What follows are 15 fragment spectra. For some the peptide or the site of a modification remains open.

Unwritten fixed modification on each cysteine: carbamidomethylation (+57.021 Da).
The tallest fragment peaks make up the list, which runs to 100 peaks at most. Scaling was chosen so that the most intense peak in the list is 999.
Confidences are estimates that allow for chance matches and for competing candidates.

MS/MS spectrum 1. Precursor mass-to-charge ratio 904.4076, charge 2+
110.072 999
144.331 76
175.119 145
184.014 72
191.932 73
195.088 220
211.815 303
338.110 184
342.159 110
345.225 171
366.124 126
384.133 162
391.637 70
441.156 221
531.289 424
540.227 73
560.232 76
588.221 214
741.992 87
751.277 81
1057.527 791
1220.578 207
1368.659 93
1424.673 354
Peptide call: MDHGFYPSNLDGEGLR
Probability correct: 90%
Other possibilities: none
Modifications: none; Elemental formula: C78H114N22O26S; Precursor mass error: +0.6 ppm; Taxon: Cupriavidus necator; Order taken from the database: M1-H3, P7-D11, G12-E13, G14-L15
Explained peaks: 175.119 is y1 | 345.225 is y3 | 531.289 is y5 | 1057.527 is y10 | 1220.578 is y11 | 1424.673 is y13 | 384.133 is b3 | 441.156 is b4 | 588.221 is b5 | 751.277 is b6 | 366.124 is b3-H2O | 560.232 is a5 | 195.088 is internal-HG | 342.159 is internal-HGF | 110.072 is immonium H

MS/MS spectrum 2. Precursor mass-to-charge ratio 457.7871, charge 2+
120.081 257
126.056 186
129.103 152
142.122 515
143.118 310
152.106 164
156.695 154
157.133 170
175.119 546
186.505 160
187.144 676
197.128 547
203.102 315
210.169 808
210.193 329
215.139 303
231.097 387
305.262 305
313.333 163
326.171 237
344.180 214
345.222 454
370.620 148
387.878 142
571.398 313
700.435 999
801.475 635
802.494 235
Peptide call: ITELLGIR
Probability correct: 98%
Other possibilities: none
Modifications: none; Elemental formula: C41H75N11O12; Precursor mass error: -0.0 ppm; Order taken from the database: G6-I7
Explained peaks: 175.119 is y1 | 345.222 is y3 | 571.398 is y5 | 700.435 is y6 | 801.475 is y7 | 215.139 is b2 | 344.180 is b3 | 197.128 is b2-H2O | 326.171 is b3-H2O | 187.144 is a2 | 203.102 is internal-TE-CO | 231.097 is internal-TE

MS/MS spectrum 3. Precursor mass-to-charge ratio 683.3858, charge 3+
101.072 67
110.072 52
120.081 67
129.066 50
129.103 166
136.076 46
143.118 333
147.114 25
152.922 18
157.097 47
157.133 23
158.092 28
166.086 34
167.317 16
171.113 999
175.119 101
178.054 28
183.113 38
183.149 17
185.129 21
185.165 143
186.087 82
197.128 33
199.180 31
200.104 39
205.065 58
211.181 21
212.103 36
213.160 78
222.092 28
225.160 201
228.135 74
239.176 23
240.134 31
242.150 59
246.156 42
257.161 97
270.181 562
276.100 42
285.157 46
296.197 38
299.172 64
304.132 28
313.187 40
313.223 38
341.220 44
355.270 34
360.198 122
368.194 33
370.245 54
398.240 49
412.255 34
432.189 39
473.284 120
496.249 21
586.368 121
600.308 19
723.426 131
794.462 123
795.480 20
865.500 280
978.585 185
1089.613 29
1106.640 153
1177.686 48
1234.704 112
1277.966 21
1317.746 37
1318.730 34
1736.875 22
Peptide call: VAVLGAGVM[+15.9949]GAQIAAHLINAR
Probability correct: 99%
Other possibilities: none
Modifications: oxidation on M9; Elemental formula: C89H154N28O25S; Precursor mass error: -0.2 ppm; Taxon: Cupriavidus necator; Order taken from the database: V1-A2, L4-M9
Explained peaks: 175.119 is y1 | 246.156 is y2 | 360.198 is y3 | 473.284 is y4 | 586.368 is y5 | 723.426 is y6 | 794.462 is y7 | 865.500 is y8 | 978.585 is y9 | 1106.640 is y10 | 1177.686 is y11 | 1234.704 is y12 | 171.113 is b2 | 270.181 is b3 | 158.092 is y1-NH3 | 1089.613 is y10-NH3 | 1317.746 is y13-CH4SO | 143.118 is a2 | 129.066 is internal-GA | 129.103 is internal-GV-CO | 157.097 is internal-GV | 157.133 is internal-IA-CO | 185.129 is internal-IA | 185.165 is internal-VL-CO | 186.087 is internal-NA | 200.104 is internal-AQ | 205.065 is internal-M[+15.9949]G | 213.160 is internal-VL | 228.135 is internal-IN | 242.150 is internal-QI | 276.100 is internal-M[+15.9949]GA | 285.157 is internal-GAGV | 299.172 is internal-INA | 304.132 is internal-GVM[+15.9949] | 313.187 is internal-AQI | 341.220 is internal-LIN | 412.255 is internal-LINA | 101.072 is immonium Q | 110.072 is immonium H

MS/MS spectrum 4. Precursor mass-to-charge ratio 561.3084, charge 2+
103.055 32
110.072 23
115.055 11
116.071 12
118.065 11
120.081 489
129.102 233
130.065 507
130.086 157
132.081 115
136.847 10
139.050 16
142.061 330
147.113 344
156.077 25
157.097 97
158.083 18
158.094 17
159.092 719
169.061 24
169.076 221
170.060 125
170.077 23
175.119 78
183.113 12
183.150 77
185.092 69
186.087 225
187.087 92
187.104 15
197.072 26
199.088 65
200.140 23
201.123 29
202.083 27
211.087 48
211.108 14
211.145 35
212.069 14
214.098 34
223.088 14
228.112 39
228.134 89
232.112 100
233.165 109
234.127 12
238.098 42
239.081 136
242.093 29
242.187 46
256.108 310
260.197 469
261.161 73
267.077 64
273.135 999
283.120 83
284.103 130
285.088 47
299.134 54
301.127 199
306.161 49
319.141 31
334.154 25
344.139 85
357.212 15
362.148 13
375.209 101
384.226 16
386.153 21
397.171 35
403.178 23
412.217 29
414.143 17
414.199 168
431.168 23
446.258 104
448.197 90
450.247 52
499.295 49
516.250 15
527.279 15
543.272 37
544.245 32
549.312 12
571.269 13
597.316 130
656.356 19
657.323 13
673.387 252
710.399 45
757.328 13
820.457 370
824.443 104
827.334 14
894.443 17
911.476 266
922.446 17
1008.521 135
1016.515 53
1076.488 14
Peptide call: LPSNLFQFR
Probability correct: 90%
Other possibilities: none
Modifications: none; Elemental formula: C53H80N14O13; Precursor mass error: -0.6 ppm; Taxon: Cupriavidus necator; Order taken from the database: Q7-F8
Explained peaks: 175.119 is y1 | 450.247 is y3 | 597.316 is y4 | 710.399 is y5 | 824.443 is y6 | 911.476 is y7 | 1008.521 is y8 | 211.145 is b2 | 412.217 is b4 | 158.094 is y1-NH3 | 894.443 is y7-NH3 | 183.150 is a2 | 384.226 is a4 | 120.081 is immonium F

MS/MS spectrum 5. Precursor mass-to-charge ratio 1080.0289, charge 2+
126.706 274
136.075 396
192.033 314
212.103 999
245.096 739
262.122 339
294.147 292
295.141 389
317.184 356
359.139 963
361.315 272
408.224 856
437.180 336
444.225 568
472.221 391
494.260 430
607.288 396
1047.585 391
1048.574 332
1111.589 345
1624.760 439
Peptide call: GGPM[+15.9949]LYADQVGLYNVALSM[+15.9949]K
Probability correct: 90%
Other possibilities: none
Modifications: oxidation on M4 and oxidation on M19; Elemental formula: C95H151N23O30S2; Precursor mass error: -0.3 ppm; Taxon: Cupriavidus necator; Order taken from the database: G1-P3, Y6-V10, G11-A16, L17-S18, M19-K20
Explained peaks: 294.147 is y2 | 494.260 is y4 | 1111.589 is y10 | 212.103 is b3 | 359.139 is b4 | 472.221 is b5 | 317.184 is y3-CH4SO | 1047.585 is y10-CH4SO | 295.141 is b4-CH4SO | 408.224 is b5-CH4SO | 444.225 is a5 | 136.075 is immonium Y

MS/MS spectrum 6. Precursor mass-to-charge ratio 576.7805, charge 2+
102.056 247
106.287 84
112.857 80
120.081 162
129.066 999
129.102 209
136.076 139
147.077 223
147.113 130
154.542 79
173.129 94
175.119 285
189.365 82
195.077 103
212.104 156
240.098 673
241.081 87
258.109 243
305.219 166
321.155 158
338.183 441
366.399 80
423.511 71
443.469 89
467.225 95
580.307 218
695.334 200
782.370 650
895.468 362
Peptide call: EQLSDIEYR
Probability correct: 99%
Other possibilities: none
Modifications: none; Elemental formula: C49H77N13O19; Precursor mass error: +0.5 ppm; Taxon: Cupriavidus necator; Order taken from the database: E1-Q2
Explained peaks: 175.119 is y1 | 338.183 is y2 | 467.225 is y3 | 580.307 is y4 | 695.334 is y5 | 782.370 is y6 | 258.109 is b2 | 321.155 is y2-NH3 | 240.098 is b2-H2O | 241.081 is b2-NH3 | 102.056 is a1 | 136.076 is immonium Y

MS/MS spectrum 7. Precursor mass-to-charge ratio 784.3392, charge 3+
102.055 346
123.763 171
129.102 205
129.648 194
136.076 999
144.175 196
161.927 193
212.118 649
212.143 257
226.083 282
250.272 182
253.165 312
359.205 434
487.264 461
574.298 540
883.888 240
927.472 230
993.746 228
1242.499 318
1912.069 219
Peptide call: LRPDNTDGDEEYENESGAPSR
Probability correct: 60%
Other possibilities: none
Explained peaks: 359.205 is y3 | 487.264 is y5 | 574.298 is y6 | 1242.499 is b11 | 253.165 is b2-NH3 | 102.055 is immonium E | 136.076 is immonium Y

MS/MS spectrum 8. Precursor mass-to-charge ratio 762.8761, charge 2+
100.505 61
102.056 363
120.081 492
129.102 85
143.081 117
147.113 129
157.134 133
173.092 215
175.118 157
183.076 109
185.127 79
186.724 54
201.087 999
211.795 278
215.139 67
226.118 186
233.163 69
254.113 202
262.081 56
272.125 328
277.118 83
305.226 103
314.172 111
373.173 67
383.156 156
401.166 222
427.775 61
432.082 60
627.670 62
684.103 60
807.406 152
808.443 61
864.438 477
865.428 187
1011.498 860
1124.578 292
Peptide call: EAAEIFGGGVNAFSR
Probability correct: 99%
Other possibilities: none
Modifications: none; Elemental formula: C67H101N19O22; Precursor mass error: +0.5 ppm; Taxon: Cupriavidus necator; Order taken from the database: E1-A2, G8-S14
Explained peaks: 175.118 is y1 | 807.406 is y8 | 864.438 is y9 | 1011.498 is y10 | 1124.578 is y11 | 201.087 is b2 | 272.125 is b3 | 401.166 is b4 | 183.076 is b2-H2O | 254.113 is b3-H2O | 383.156 is b4-H2O | 102.056 is a1 | 173.092 is a2 | 373.173 is a4 | 143.081 is internal-AA | 314.172 is internal-AEI | 120.081 is immonium F

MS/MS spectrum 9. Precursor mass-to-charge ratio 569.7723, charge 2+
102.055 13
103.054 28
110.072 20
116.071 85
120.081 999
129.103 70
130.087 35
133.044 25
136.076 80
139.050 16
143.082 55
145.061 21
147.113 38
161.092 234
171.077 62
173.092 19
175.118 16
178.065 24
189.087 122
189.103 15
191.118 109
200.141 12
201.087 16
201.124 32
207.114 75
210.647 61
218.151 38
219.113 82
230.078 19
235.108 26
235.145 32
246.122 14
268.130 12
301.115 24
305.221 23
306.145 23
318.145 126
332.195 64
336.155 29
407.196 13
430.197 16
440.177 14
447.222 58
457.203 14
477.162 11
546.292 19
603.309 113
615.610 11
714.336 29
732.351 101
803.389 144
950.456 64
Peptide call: TSFAEGVDNAK
Probability correct: 99%
Other possibilities: none
Modifications: none; Elemental formula: C48H75N13O19; Precursor mass error: -0.1 ppm; Taxon: Cupriavidus necator; Order taken from the database: T1-S2
Explained peaks: 147.113 is y1 | 218.151 is y2 | 332.195 is y3 | 447.222 is y4 | 546.292 is y5 | 603.309 is y6 | 732.351 is y7 | 803.389 is y8 | 950.456 is y9 | 189.087 is b2 | 336.155 is b3 | 407.196 is b4 | 129.103 is y1-H2O | 130.087 is y1-NH3 | 200.141 is y2-H2O | 201.124 is y2-NH3 | 430.197 is y4-NH3 | 714.336 is y7-H2O | 171.077 is b2-H2O | 318.145 is b3-H2O | 161.092 is a2 | 173.092 is internal-AE-CO | 191.118 is internal-FA-CO | 201.087 is internal-AE | 207.114 is internal-SF-CO | 219.113 is internal-FA | 230.078 is internal-DN | 235.108 is internal-SF | 301.115 is internal-DNA | 306.145 is internal-SFA | 102.055 is immonium E | 120.081 is immonium F

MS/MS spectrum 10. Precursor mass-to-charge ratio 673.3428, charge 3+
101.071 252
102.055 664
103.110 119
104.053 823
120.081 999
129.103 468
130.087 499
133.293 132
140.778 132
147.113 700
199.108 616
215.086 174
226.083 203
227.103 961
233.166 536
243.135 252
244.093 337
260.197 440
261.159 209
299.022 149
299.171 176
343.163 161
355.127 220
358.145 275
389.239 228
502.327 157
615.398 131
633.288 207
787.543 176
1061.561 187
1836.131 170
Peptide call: LFENEVPEMEQGLLEIK
Probability correct: 90%
Other possibilities: none
Modifications: none; Elemental formula: C90H144N20O30S; Precursor mass error: -0.6 ppm; Taxon: Cupriavidus necator; Order taken from the database: L1-F2, E3-E5, V6-L13
Explained peaks: 147.113 is y1 | 260.197 is y2 | 389.239 is y3 | 502.327 is y4 | 261.159 is b2 | 633.288 is b5 | 129.103 is y1-H2O | 130.087 is y1-NH3 | 233.166 is a2 | 199.108 is internal-PE-CO | 226.083 is internal-EN-H2O | 227.103 is internal-PE | 243.135 is internal-LE | 244.093 is internal-EN | 299.171 is internal-QGL | 343.163 is internal-NEV | 358.145 is internal-PEM | 101.071 is immonium Q | 102.055 is immonium E | 104.053 is immonium M | 120.081 is immonium F

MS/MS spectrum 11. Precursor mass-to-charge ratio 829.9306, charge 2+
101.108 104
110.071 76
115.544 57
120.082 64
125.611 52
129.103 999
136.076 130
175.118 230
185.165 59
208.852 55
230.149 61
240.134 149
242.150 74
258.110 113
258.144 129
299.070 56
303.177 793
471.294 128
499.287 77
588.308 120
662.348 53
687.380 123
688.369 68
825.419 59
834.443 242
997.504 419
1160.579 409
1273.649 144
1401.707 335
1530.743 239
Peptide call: KEGALYYFVGIDGAR
Probability correct: 99%
Other possibilities: none
Modifications: none; Elemental formula: C77H115N19O22; Precursor mass error: +0.1 ppm; Taxon: Cupriavidus necator; Order taken from the database: G3-A4, G10-D12, G13-A14
Explained peaks: 175.118 is y1 | 303.177 is y3 | 588.308 is y6 | 687.380 is y7 | 834.443 is y8 | 997.504 is y9 | 1160.579 is y10 | 1273.649 is y11 | 1401.707 is y13 | 1530.743 is y14 | 258.144 is b2 | 499.287 is b5 | 662.348 is b6 | 825.419 is b7 | 240.134 is b2-H2O | 101.108 is a1 | 230.149 is a2 | 471.294 is a5 | 242.150 is internal-GAL | 258.110 is internal-EGA | 120.082 is immonium F | 136.076 is immonium Y

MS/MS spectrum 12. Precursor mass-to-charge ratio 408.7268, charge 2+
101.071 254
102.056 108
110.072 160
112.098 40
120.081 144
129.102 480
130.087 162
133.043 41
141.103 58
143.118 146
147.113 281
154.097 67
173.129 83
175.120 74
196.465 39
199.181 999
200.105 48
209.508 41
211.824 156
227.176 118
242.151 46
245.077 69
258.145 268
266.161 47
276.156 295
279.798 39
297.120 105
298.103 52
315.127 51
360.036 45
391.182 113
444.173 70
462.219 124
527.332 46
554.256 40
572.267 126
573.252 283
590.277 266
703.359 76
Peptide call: LIQADEK
Probability correct: 99%
Other possibilities: none
Modifications: none; Elemental formula: C35H61N9O13; Precursor mass error: +0.2 ppm; Taxon: Cupriavidus necator; Order taken from the database: none
Explained peaks: 147.113 is y1 | 276.156 is y2 | 391.182 is y3 | 462.219 is y4 | 590.277 is y5 | 703.359 is y6 | 227.176 is b2 | 129.102 is y1-H2O | 130.087 is y1-NH3 | 258.145 is y2-H2O | 572.267 is y5-H2O | 573.252 is y5-NH3 | 199.181 is a2 | 200.105 is internal-QA | 242.151 is internal-IQ | 245.077 is internal-DE | 315.127 is internal-QAD | 444.173 is internal-QADE | 101.071 is immonium Q | 102.056 is immonium E

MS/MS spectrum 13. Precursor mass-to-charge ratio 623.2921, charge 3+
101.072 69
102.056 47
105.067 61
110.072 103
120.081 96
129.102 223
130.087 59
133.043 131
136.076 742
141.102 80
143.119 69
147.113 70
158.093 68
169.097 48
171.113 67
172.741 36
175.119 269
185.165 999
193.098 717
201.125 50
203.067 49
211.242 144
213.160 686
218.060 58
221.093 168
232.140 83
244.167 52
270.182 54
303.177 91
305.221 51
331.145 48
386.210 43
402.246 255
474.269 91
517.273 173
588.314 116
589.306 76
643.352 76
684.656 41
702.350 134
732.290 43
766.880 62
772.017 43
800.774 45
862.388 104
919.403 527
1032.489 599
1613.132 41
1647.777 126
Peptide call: GYDSCGVAVVRDDAVER
Probability correct: 90%
Other possibilities: none
Modifications: only the fixed ones; Elemental formula: C76H122N24O29S; Precursor mass error: +0.8 ppm; Taxon: Cupriavidus necator; Order taken from the database: G1-Y2, S4-C5, G6-D13, A14-E16
Explained peaks: 175.119 is y1 | 474.269 is y4 | 643.352 is y12(2+) | 766.880 is y14(2+) | 1647.777 is y15 | 221.093 is b2 | 158.093 is y1-NH3 | 386.210 is y3-NH3 | 193.098 is a2 | 270.182 is internal-VAV | 102.056 is immonium E | 133.043 is immonium C(cam) | 136.076 is immonium Y

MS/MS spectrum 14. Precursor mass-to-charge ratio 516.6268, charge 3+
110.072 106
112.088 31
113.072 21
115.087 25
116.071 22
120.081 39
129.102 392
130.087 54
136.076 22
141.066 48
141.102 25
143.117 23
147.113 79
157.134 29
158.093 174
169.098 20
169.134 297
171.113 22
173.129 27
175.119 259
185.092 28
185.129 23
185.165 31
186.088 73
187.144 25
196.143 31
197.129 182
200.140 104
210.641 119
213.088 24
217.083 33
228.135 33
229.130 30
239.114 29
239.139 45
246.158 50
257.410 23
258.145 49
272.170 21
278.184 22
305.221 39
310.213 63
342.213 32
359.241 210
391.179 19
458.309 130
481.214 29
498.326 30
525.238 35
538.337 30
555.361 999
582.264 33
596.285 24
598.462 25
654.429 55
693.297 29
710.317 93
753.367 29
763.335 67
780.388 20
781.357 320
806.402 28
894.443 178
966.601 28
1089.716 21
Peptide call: NAASHTGAALVPVLAR
Probability correct: 99%
Other possibilities: none
Modifications: none; Elemental formula: C67H114N22O20; Precursor mass error: +0.4 ppm; Taxon: Cupriavidus necator; Order taken from the database: N1-A2, A3-H5, G7-A8
Explained peaks: 175.119 is y1 | 246.158 is y2 | 359.241 is y3 | 458.309 is y4 | 555.361 is y5 | 278.184 is y5(2+) | 654.429 is y6 | 966.601 is y10 | 186.088 is b2 | 481.214 is b5 | 582.264 is b6 | 710.317 is b8 | 781.357 is b9 | 391.179 is b9(2+) | 894.443 is b10 | 342.213 is y3-NH3 | 538.337 is y5-NH3 | 239.114 is b3-H2O | 693.297 is b8-NH3 | 158.093 is a2 | 229.130 is a3 | 753.367 is a9 | 157.134 is internal-AL-CO | 169.134 is internal-VP-CO | 185.129 is internal-AL | 197.129 is internal-VP | 310.213 is internal-LVP | 110.072 is immonium H | 112.088 is immonium R-NH3

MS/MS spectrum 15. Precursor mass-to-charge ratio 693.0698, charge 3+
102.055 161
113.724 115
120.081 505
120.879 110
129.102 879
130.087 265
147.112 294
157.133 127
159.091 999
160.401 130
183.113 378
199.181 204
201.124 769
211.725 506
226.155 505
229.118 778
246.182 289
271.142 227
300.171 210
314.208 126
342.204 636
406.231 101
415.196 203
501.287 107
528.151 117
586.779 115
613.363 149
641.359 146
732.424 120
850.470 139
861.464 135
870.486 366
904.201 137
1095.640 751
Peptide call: LDLIDLWLPKPDIVAEVK
Probability correct: 90%
Other possibilities: none
Modifications: none; Elemental formula: C99H161N21O27; Precursor mass error: +0.2 ppm; Taxon: Cupriavidus necator; Order taken from the database: L1-D2, I4-L8, P9-K10, P11-E16
Explained peaks: 147.112 is y1 | 246.182 is y2 | 870.486 is y8 | 1095.640 is y10 | 229.118 is b2 | 342.204 is b3 | 129.102 is y1-H2O | 130.087 is y1-NH3 | 201.124 is a2 | 314.208 is a3 | 226.155 is internal-PK | 300.171 is internal-LW | 415.196 is internal-DLW | 102.055 is immonium E | 159.091 is immonium W

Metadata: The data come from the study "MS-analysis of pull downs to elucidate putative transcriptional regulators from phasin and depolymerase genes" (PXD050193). Sample origin: Cupriavidus necator H16. Proteolysis: trypsin. Instrument | Q Exactive HF. Note that fragments of known charge are reported as if singly charged.